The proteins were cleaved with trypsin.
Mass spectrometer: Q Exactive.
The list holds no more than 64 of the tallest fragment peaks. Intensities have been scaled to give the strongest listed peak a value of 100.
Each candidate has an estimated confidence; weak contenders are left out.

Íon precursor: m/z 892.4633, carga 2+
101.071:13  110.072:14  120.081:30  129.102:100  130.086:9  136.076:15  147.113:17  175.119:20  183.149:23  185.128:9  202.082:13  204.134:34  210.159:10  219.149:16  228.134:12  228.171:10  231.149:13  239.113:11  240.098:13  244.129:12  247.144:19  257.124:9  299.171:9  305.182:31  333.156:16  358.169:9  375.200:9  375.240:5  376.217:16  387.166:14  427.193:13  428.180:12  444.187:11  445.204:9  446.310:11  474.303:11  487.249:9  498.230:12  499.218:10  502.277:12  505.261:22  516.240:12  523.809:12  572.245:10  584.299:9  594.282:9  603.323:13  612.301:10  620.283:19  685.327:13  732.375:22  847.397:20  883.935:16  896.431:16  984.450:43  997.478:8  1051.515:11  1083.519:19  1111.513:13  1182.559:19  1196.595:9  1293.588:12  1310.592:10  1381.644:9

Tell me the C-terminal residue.
K (lysine).

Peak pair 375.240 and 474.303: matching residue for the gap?
Between the peaks lies a gap of 99.063, matching valine (V), for which the residue mass is 99.068.

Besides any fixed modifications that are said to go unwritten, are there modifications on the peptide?
None to report.

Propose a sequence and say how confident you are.
  KVFVQANTYLDEATGK (confidence 99%)

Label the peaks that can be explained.
Q immonium at 101.071 | F immonium at 120.081 | y1-H2O at 129.102 | y1-NH3 at 130.086 | Y immonium at 136.076 | y1 at 147.113 | y2 at 204.134 | b2-H2O at 210.159 | b2 at 228.171 | internal VQA at 299.171 | y3 at 305.182 | internal FVQ at 375.200 | b3 at 375.240 | y4 at 376.217 | a4 at 446.310 | b4 at 474.303 | y5-H2O at 487.249 | y5 at 505.261 | y6 at 620.283 | prec-NH3++ at 883.935 | y8 at 896.431 | y9 at 997.478 | y10 at 1111.513 | y11 at 1182.559 | y12-NH3 at 1293.588

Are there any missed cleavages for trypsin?
1, namely after K1.

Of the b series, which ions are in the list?
b2, b3 and b4.

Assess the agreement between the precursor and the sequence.
The theoretical m/z is 892.4649, which gives an error of -1.8 ppm.